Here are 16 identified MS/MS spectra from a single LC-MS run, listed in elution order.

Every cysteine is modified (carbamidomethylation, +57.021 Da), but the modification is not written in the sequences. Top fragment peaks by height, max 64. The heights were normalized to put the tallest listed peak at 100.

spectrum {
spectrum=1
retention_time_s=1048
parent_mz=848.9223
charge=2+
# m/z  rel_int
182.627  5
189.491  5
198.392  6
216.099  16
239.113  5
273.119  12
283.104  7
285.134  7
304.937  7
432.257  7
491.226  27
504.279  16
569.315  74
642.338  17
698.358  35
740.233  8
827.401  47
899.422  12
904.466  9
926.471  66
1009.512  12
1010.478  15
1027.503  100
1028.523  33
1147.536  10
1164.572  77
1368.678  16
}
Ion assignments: 1164.572 -> y9 | 569.315 -> y4 | 926.471 -> y7 | 827.401 -> y6 | 698.358 -> y5 | 216.099 -> internal-SQ | 1368.678 -> y11 | 273.119 -> internal-SQG | 1009.512 -> y8-H2O | 285.134 -> internal-FH | 432.257 -> y3 | 239.113 -> internal-HT
Suggested sequence: ISQGFHTVEEHREK
Reliability: 99%
Formula: C73H113N23O24
Calculated mass: 1695.8329 Da
Intensity explained: 58%
Species: Leishmania mexicana

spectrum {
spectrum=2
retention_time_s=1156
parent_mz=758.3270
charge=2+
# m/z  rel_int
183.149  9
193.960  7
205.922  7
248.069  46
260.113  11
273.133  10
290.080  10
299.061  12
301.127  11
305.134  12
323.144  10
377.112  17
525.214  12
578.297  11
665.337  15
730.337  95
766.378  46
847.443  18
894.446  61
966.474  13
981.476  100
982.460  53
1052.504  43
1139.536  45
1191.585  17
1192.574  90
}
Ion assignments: 981.476 -> y11 | 894.446 -> y10 | 248.069 -> b2 | 766.378 -> y8 | 1139.536 -> y13 | 1052.504 -> y12 | 377.112 -> b3 | 665.337 -> y7 | 290.080 -> internal-CE
Suggested sequence: SCESASGATGGAAAYR
Reliability: 90%
Formula: C59H94N20O25S
Calculated mass: 1514.6420 Da
Intensity explained: 49%
Species: Leishmania mexicana

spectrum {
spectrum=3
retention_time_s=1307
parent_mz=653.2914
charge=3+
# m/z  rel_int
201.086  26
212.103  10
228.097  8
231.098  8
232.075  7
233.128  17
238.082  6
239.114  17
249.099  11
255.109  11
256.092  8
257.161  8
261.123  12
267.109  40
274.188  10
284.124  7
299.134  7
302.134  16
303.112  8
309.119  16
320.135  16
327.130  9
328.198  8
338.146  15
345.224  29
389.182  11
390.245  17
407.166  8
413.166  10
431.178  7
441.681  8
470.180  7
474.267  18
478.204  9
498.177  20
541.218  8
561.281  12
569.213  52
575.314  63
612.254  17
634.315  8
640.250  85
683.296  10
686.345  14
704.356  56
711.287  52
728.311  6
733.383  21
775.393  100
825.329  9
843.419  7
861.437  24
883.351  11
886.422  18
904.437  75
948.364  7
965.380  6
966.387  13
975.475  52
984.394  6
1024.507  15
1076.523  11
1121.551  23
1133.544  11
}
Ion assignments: 775.393 -> y7 | 640.250 -> b6 | 904.437 -> y8 | 575.314 -> y5 | 704.356 -> y6 | 975.475 -> y9 | 569.213 -> b5 | 711.287 -> b7 | 267.109 -> b2 | 345.224 -> y3 | 201.086 -> internal-EA | 498.177 -> b4 | 474.267 -> y4 | 886.422 -> y8-H2O | 239.114 -> a2 | 612.254 -> a6 | 320.135 -> b3-H2O | 302.134 -> internal-TAE | 338.146 -> b3 | 686.345 -> y6-H2O | 1133.544 -> y11 | 1076.523 -> y10 | 249.099 -> b2-H2O | 274.188 -> y2 | 683.296 -> a7 | 413.166 -> b8^2+ | 825.329 -> b8 | 303.112 -> internal-ACA | 231.098 -> internal-ET | 257.161 -> y2-NH3 | 441.681 -> b9^2+ | 541.218 -> a5 | 328.198 -> y3-NH3 | 284.124 -> internal-TAE-H2O | 470.180 -> a4 | 232.075 -> internal-AC | 431.178 -> internal-EAET | 965.380 -> b10-H2O
Suggested sequence: HEACAAANGTAEAETEAVR
Reliability: 99%
Formula: C77H124N26O32S
Calculated mass: 1956.8596 Da
Intensity explained: 75%
Species: Leishmania mexicana

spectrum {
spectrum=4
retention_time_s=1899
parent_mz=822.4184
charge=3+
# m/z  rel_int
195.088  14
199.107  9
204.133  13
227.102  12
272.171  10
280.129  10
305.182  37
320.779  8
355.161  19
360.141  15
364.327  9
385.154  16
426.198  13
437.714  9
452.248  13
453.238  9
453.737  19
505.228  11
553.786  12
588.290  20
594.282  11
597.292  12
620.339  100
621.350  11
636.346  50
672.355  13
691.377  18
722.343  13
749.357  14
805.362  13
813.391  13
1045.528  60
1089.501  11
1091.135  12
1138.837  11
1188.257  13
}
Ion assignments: 620.339 -> y6 | 1045.528 -> y10 | 305.182 -> y3 | 588.290 -> b11-H2O^2+ | 355.161 -> internal-QPE | 453.737 -> b8^2+ | 691.377 -> y7 | 452.248 -> y4 | 204.133 -> y2 | 672.355 -> b6 | 426.198 -> internal-PEQA | 597.292 -> b11^2+ | 227.102 -> internal-EP | 199.107 -> internal-EP-CO
Suggested sequence: TAIKEEPHAESVQPEQAPAFTGK
Reliability: 90%
Formula: C108H169N29O37
Calculated mass: 2464.2234 Da
Intensity explained: 55%
Species: Leishmania mexicana

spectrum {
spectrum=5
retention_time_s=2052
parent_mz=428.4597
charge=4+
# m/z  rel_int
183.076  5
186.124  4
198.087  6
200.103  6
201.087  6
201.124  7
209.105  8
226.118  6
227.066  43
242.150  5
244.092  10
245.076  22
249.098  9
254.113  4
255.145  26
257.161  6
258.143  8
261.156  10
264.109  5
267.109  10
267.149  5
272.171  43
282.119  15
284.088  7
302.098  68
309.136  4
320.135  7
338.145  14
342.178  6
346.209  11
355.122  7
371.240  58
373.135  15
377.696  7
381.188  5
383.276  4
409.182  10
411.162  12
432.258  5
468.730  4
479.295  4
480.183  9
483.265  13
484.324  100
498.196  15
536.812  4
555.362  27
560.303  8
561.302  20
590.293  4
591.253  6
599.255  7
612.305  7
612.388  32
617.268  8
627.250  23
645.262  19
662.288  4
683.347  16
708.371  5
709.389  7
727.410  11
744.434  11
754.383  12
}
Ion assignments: 627.250 -> b6-H2O | 645.262 -> b6 | 683.347 -> y6 | 498.196 -> b5 | 282.119 -> b3 | 338.145 -> internal-AEH | 483.265 -> y4 | 411.162 -> b4 | 754.383 -> y7 | 346.209 -> y3 | 409.182 -> internal-AAEH | 480.183 -> b5-H2O | 258.143 -> y2-NH3 | 617.268 -> a6 | 377.696 -> y7^2+ | 612.305 -> y5 | 320.135 -> internal-AEH-H2O | 257.161 -> y2-H2O | 342.178 -> y6^2+ | 264.109 -> b3-H2O | 468.730 -> y9-NH3^2+
Suggested sequence: SGHESFLQAAAEHAQK
Reliability: 99%
Formula: C73H111N23O25
Calculated mass: 1709.8121 Da
Intensity explained: 26%
Species: Leishmania mexicana

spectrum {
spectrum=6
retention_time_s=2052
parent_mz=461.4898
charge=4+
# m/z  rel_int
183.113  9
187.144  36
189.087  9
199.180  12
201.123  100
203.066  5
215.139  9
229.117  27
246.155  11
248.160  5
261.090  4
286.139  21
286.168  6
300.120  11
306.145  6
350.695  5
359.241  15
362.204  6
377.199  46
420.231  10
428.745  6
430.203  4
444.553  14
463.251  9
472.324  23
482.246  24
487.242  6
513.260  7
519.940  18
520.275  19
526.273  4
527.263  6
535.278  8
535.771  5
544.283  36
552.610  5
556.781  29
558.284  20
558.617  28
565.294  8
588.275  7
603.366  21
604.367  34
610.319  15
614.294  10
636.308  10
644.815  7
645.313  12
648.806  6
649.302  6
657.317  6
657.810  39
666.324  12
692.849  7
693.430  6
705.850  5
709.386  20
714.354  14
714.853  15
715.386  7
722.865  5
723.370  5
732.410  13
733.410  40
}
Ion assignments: 377.199 -> y10^3+ | 657.810 -> y12-NH3^2+ | 544.283 -> y5 | 556.781 -> y10-NH3^2+ | 558.617 -> y15^3+ isotope | 482.246 -> y13^3+ | 286.139 -> b3 | 558.284 -> y15^3+ | 520.275 -> y14^3+ isotope | 519.940 -> y14^3+ | 444.553 -> y12^3+ | 666.324 -> y12^2+ | 420.231 -> y7-NH3^2+ | 614.294 -> y11-NH3^2+ | 565.294 -> y10^2+ | 513.260 -> y9-NH3^2+ | 657.317 -> y12-H2O^2+ | 428.745 -> y7^2+ | 286.168 -> y7^3+ | 350.695 -> y6^2+ | 723.370 -> y13^2+ isotope | 722.865 -> y13^2+ | 430.203 -> y4-NH3 | 526.273 -> y5-H2O
Suggested sequence: GLDLLSDSGERRPNTGR
Reliability: 99%
Formula: C74H127N27O28
Calculated mass: 1841.9344 Da
Intensity explained: 40%
Species: Leishmania mexicana

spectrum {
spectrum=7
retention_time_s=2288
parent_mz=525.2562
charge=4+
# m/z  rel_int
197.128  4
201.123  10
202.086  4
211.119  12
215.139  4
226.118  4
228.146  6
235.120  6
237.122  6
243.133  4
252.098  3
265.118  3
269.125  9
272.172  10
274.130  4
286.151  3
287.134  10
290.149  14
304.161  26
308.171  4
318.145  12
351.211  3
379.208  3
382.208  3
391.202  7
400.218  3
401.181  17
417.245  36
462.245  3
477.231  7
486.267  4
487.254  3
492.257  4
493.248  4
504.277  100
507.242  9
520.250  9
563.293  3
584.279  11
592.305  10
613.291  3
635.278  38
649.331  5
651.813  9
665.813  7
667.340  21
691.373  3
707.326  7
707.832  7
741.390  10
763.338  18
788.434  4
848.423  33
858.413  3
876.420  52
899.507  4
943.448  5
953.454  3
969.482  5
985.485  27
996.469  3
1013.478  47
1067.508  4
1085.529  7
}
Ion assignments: 504.277 -> y4 | 876.420 -> b8 | 1013.478 -> b9 | 635.278 -> b5 | 417.245 -> y3 | 848.423 -> a8 | 985.485 -> a9 | 304.161 -> y2 | 667.340 -> y5 | 763.338 -> b7 | 318.145 -> b5^2+ | 211.119 -> b2-NH3 | 584.279 -> b11^2+ | 287.134 -> y2-NH3 | 201.123 -> internal-SL | 520.250 -> b4 | 507.242 -> b9^2+ | 707.832 -> b13-H2O^2+ isotope | 707.326 -> b13-H2O^2+ | 665.813 -> b12^2+ | 1085.529 -> y9 | 235.120 -> internal-HP | 228.146 -> b2 | 237.122 -> internal-YT-CO | 649.331 -> y5-H2O | 215.139 -> internal-LE-CO | 308.171 -> internal-GLH | 243.133 -> internal-LE | 1067.508 -> y9-H2O | 492.257 -> a4 | 486.267 -> y4-H2O | 265.118 -> internal-YT | 379.208 -> internal-AGLH | 400.218 -> y3-NH3 | 487.254 -> y4-NH3 | 858.413 -> b8-H2O | 286.151 -> y2-H2O
Suggested sequence: ARYEDAGLHPGYTYSLER
Reliability: 99%
Formula: C93H136N26O30
Calculated mass: 2096.9916 Da
Intensity explained: 78%

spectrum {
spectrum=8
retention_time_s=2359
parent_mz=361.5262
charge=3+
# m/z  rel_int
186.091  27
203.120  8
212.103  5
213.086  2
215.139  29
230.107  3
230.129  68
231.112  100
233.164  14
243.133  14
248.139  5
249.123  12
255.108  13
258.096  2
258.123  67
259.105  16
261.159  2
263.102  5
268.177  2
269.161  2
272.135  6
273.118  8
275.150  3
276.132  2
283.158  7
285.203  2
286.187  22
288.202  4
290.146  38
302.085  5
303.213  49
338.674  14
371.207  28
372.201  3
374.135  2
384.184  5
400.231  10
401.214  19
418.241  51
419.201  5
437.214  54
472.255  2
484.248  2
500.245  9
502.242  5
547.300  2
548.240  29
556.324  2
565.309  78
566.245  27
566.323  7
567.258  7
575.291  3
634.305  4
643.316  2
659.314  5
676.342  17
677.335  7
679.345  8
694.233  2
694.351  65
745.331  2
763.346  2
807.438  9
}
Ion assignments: 565.309 -> y4 | 258.123 -> b2-H2O | 694.351 -> y5 | 418.241 -> y3 | 303.213 -> y2 | 215.139 -> internal-LE-CO | 371.207 -> b3-H2O | 286.187 -> y2-NH3 | 401.214 -> y3-NH3 | 676.342 -> y5-H2O | 259.105 -> b2-NH3 | 338.674 -> y5-H2O^2+ | 233.164 -> internal-FL-CO | 243.133 -> internal-LE | 400.231 -> y3-H2O | 807.438 -> y6 | 500.245 -> b4-H2O | 283.158 -> y4^2+ | 272.135 -> internal-DR | 248.139 -> a2 | 419.201 -> internal-FDR | 263.102 -> internal-FD | 285.203 -> y2-H2O | 547.300 -> y4-H2O | 261.159 -> internal-FL | 276.132 -> b2
Suggested sequence: QFLEFDRK
Reliability: 99%
Formula: C50H75N13O14
Calculated mass: 1081.5556 Da
Intensity explained: 53%
Species: Leishmania mexicana

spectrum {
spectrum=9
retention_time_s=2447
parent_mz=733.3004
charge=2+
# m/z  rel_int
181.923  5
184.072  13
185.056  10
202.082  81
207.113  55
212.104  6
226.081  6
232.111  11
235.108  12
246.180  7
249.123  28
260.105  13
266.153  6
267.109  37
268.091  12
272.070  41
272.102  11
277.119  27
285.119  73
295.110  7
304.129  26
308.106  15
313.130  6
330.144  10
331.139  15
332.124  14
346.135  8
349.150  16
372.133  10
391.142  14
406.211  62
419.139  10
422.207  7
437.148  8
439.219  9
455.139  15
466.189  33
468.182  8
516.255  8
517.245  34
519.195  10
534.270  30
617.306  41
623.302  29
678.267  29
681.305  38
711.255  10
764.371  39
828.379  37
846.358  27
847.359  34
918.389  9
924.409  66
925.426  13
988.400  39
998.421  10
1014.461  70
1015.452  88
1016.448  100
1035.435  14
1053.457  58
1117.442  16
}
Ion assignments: 202.082 -> b2 | 924.409 -> y7-CH4SO | 406.211 -> y3 | 617.306 -> y5-CH4SO | 764.371 -> y6-CH4SO | 988.400 -> y7 | 681.305 -> y5 | 828.379 -> y6 | 517.245 -> y4-NH3 | 534.270 -> y4 | 349.150 -> b3 | 1117.442 -> y8 | 331.139 -> b3-H2O | 455.139 -> internal-CFM[+15.9949] | 332.124 -> b3-NH3 | 184.072 -> b2-H2O | 185.056 -> b2-NH3 | 419.139 -> internal-FEC-H2O | 437.148 -> internal-FEC | 516.255 -> y4-H2O | 246.180 -> y2
Suggested sequence: NSFECFM[+15.9949]QCVK
Reliability: 99%
Formula: C61H92N16O20S3
Calculated mass: 1464.5836 Da
Intensity explained: 38%

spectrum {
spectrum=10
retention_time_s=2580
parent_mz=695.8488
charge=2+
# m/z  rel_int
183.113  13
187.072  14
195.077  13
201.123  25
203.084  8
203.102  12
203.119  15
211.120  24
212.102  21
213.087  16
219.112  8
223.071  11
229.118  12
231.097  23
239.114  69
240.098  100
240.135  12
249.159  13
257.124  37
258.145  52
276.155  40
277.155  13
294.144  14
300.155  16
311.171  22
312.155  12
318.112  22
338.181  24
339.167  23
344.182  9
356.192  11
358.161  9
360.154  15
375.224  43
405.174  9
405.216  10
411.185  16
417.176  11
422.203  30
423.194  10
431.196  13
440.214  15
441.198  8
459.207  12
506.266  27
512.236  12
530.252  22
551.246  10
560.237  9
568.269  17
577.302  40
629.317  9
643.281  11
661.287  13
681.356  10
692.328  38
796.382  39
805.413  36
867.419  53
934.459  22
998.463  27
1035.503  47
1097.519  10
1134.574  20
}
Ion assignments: 240.098 -> b2-NH3 | 239.114 -> b2-H2O | 867.419 -> b8-H2O | 258.145 -> y2-H2O | 1035.503 -> y9 | 375.224 -> y3 | 577.302 -> y5 | 276.155 -> y2 | 796.382 -> b7-H2O | 692.328 -> y6 | 257.124 -> b2 | 805.413 -> y7 | 506.266 -> y4 | 998.463 -> b9-H2O | 201.123 -> internal-VT | 338.181 -> b3-H2O | 339.167 -> b3-NH3 | 231.097 -> internal-TE | 934.459 -> y8 | 318.112 -> internal-DAM | 1134.574 -> y10 | 568.269 -> b5-H2O | 300.155 -> internal-LDA | 213.087 -> internal-TE-H2O | 440.214 -> b4-NH3 | 187.072 -> internal-DA | 431.196 -> internal-LDAM | 183.113 -> internal-VT-H2O | 203.102 -> internal-TE-CO | 459.207 -> internal-TELD | 229.118 -> internal-LD | 356.192 -> b3 | 681.356 -> b6-H2O | 344.182 -> internal-TEL | 358.161 -> internal-ELD | 203.084 -> internal-AM
Suggested sequence: QQVTELDAMVEK
Reliability: 99%
Formula: C58H99N15O22S
Calculated mass: 1389.6810 Da
Intensity explained: 72%
Species: Leishmania mexicana

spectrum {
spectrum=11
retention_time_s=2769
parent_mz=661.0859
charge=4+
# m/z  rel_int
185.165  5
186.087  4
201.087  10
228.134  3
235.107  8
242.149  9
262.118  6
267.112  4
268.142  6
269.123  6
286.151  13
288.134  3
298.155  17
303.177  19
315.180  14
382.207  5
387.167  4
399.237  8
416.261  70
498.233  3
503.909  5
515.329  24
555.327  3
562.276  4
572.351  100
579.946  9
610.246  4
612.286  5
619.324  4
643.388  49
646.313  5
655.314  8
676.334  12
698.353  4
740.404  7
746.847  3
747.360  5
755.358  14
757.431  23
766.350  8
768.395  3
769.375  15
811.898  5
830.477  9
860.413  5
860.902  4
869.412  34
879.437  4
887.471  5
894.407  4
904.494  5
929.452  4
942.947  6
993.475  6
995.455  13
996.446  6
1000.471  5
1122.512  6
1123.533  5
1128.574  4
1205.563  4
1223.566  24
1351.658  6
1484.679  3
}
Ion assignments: 572.351 -> y5 | 416.261 -> y3 | 643.388 -> y6 | 869.412 -> b14^2+ | 515.329 -> y4 | 757.431 -> y7 | 303.177 -> y2 | 755.358 -> b12^2+ | 315.180 -> internal-WK | 286.151 -> y2-NH3 | 201.087 -> b2 | 242.149 -> internal-LQ | 579.946 -> b14^3+ | 399.237 -> y3-NH3 | 740.404 -> y7-NH3 | 262.118 -> internal-FN | 942.947 -> b15^2+ | 503.909 -> b12^3+ | 860.413 -> b14-H2O^2+ | 887.471 -> y8-NH3 | 904.494 -> y8 | 811.898 -> b13^2+ | 860.902 -> b14-NH3^2+ | 387.167 -> b3 | 186.087 -> internal-NA | 1128.574 -> b9 | 498.233 -> b4-NH3 | 555.327 -> y5-NH3 | 228.134 -> internal-NI | 746.847 -> b12-NH3^2+
Suggested sequence: AEWKTENIRHEDLDFNAGVLQR
Reliability: 99%
Formula: C115H177N35O37
Calculated mass: 2640.3045 Da
Intensity explained: 67%
Species: Leishmania mexicana

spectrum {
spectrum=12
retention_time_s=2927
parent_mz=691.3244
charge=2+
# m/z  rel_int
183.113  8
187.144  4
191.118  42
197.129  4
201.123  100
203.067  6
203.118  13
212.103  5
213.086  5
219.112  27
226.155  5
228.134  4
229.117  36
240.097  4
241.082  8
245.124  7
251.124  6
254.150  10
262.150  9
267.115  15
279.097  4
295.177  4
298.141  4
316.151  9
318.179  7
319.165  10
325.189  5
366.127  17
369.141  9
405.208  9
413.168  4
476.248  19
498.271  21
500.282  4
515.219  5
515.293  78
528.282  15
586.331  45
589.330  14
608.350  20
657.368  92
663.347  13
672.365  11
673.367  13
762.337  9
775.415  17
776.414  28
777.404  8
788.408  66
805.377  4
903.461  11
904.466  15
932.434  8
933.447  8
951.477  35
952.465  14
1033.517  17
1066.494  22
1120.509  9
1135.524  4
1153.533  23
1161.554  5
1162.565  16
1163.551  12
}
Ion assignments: 201.123 -> a2 | 657.368 -> y7 | 515.293 -> y5 | 788.408 -> y8 | 586.331 -> y6 | 229.117 -> b2 | 951.477 -> y9 | 1153.533 -> y11 | 1066.494 -> y10 | 498.271 -> y5-NH3 | 366.127 -> internal-SDY | 254.150 -> internal-PGV | 316.151 -> b3 | 262.150 -> y2 | 1120.509 -> b11 | 245.124 -> y2-NH3 | 203.067 -> internal-SD | 325.189 -> internal-APGV | 279.097 -> internal-DY | 1135.524 -> y11-H2O | 298.141 -> b3-H2O | 413.168 -> b4-H2O
Suggested sequence: DLSDYMAAPGVSR
Reliability: 99%
Formula: C58H92N16O21S
Calculated mass: 1380.6344 Da
Intensity explained: 56%
Species: Leishmania mexicana

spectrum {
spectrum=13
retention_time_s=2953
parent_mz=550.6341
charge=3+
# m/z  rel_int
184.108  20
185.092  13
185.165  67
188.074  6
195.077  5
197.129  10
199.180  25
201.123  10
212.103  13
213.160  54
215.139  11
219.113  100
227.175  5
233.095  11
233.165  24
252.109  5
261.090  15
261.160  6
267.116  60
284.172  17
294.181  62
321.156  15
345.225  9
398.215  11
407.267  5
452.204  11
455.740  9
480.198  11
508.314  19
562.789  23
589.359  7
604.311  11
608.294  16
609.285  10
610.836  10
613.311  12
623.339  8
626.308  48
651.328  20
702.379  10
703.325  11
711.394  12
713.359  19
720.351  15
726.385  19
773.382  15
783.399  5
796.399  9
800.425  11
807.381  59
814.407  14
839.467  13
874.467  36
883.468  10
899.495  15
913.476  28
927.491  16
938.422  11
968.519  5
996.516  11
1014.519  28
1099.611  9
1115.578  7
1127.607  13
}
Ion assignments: 294.181 -> y2 | 562.789 -> b10-H2O^2+ | 508.314 -> y4 | 212.103 -> b2-H2O | 613.311 -> b11-H2O^2+ | 800.425 -> b7 | 702.379 -> y12-NH3^2+ | 610.836 -> y10^2+ | 455.740 -> b8-H2O^2+ | 623.339 -> y5 | 783.399 -> b7-NH3 | 407.267 -> y3
Suggested sequence: QTSIVRDQVDTLFK
Reliability: 90%
Formula: C72H120N20O24
Calculated mass: 1648.8784 Da
Intensity explained: 16%
Species: Leishmania mexicana

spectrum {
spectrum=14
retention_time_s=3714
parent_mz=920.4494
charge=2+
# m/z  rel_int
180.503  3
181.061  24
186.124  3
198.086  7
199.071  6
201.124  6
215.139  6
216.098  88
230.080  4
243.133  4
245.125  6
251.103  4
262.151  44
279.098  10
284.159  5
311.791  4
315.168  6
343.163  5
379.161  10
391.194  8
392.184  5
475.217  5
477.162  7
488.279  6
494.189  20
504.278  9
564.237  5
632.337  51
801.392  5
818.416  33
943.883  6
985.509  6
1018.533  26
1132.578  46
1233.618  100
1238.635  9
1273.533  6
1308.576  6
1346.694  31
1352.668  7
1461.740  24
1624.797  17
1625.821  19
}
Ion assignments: 1233.618 -> y11 | 216.098 -> b2 | 632.337 -> y6 | 1132.578 -> y10 | 262.151 -> y2 | 818.416 -> y7 | 1018.533 -> y9 | 1461.740 -> y13 | 494.189 -> b4 | 1624.797 -> y14 | 379.161 -> b3 | 279.098 -> internal-YD | 504.278 -> y4 | 391.194 -> y3 | 198.086 -> b2-H2O | 477.162 -> b4-NH3 | 199.071 -> b2-NH3 | 201.124 -> internal-VT | 315.168 -> internal-TNV | 215.139 -> internal-IT | 245.125 -> y2-NH3 | 392.184 -> internal-YDI | 801.392 -> y7-NH3 | 243.133 -> internal-LE | 251.103 -> internal-YD-CO
Suggested sequence: SQYDITNVTWGALESR
Reliability: 99%
Formula: C80H122N22O28
Calculated mass: 1838.8799 Da
Intensity explained: 78%
Species: Leishmania mexicana

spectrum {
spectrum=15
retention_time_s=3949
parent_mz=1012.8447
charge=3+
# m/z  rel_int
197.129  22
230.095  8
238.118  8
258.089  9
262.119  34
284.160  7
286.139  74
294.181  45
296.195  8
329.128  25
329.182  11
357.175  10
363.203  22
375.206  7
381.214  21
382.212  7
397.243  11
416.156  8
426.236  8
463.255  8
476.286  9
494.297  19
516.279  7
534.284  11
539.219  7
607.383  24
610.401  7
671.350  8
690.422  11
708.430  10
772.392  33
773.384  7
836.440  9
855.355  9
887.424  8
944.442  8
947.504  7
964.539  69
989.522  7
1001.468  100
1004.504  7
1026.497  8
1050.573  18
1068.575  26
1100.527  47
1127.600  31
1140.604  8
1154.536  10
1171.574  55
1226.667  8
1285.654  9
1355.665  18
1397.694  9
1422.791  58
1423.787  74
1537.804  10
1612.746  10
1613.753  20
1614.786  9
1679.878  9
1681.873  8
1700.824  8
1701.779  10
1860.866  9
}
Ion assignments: 1001.468 -> y10 | 286.139 -> b3 | 1171.574 -> y12 | 1100.527 -> y11 | 294.181 -> internal-PPV | 772.392 -> y7 | 329.128 -> internal-PCA | 607.383 -> internal-PPVSLL | 381.214 -> internal-PPVS | 1613.753 -> y16 isotope | 494.297 -> internal-PPVSL | 1355.665 -> y14 | 397.243 -> internal-PVSL | 534.284 -> y5 | 329.182 -> a4 | 1612.746 -> y16 | 1154.536 -> y12-NH3 | 357.175 -> b4 | 463.255 -> y4 | 671.350 -> y6 | 887.424 -> y8 | 944.442 -> y9 | 416.156 -> internal-SPCA | 516.279 -> y5-H2O | 284.160 -> internal-PVS
Suggested sequence: VADAPPVSLLTLCSPCAIAVGGDTHATSQK
Reliability: 90%
Formula: C129H214N36O44S2
Calculated mass: 3035.5056 Da
Intensity explained: 50%
Species: Leishmania mexicana

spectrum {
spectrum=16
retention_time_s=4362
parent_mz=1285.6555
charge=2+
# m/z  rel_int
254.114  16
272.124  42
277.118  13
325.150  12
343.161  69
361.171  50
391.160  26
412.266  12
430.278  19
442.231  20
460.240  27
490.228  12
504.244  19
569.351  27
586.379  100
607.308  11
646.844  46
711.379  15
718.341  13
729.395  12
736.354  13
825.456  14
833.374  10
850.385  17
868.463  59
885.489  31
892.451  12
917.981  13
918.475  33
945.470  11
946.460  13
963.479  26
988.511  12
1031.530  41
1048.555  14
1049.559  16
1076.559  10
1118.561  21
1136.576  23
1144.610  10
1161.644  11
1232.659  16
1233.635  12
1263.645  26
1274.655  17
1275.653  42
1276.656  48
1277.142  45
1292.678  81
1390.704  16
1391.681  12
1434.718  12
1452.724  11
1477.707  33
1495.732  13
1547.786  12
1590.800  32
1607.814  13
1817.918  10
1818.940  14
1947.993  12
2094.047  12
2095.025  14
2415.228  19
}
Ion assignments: 586.379 -> y5 | 1292.678 -> y11 | 343.161 -> b4-H2O | 868.463 -> y8-NH3 | 361.171 -> b4 | 1276.656 -> p-H2O^2+ | 646.844 -> y11^2+ | 1277.142 -> p-NH3^2+ | 272.124 -> b3-H2O | 1275.653 -> y11-NH3 | 1031.530 -> y9-NH3 | 1477.707 -> y13-NH3 | 1590.800 -> y14-NH3 | 885.489 -> y8 | 569.351 -> y5-NH3 | 460.240 -> b5 | 963.479 -> b9 | 391.160 -> internal-FEN | 442.231 -> b5-H2O | 504.244 -> internal-FENI | 1274.655 -> y11-H2O | 1049.559 -> y9 isotope | 1048.555 -> y9 | 1607.814 -> y14 | 917.981 -> y16^2+ | 946.460 -> b9-NH3 | 277.118 -> internal-FE | 718.341 -> b7-H2O | 736.354 -> b7 | 412.266 -> internal-VVGR | 490.228 -> internal-VFEN | 2094.047 -> y18-NH3 | 945.470 -> b9-H2O | 607.308 -> b6 | 1161.644 -> y10 | 1076.559 -> b10 | 833.374 -> b8-NH3 | 1144.610 -> y10-NH3 | 1817.918 -> y16-NH3
Suggested sequence: TSTAVFENILSDMIYPSDVVGRR
Reliability: 99%
Formula: C112H180N30O37S
Calculated mass: 2569.2846 Da
Intensity explained: 73%
Species: Leishmania mexicana

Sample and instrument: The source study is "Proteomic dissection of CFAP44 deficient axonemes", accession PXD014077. The sample material stems from Leishmania mexicana MHOM/GT/2001/U1103. Conditions of this sample: strain: MHOM/GT/2001/U1103 Cas9 T7; material: flagellar skeletons (axonemes) of promastigotes; genotype: parental (Cas9 T7); extract: detergent- and salt-insoluble flagellar skeleton fraction. Proteins were proteolysed with trypsin. Measured on Q Exactive (HCD).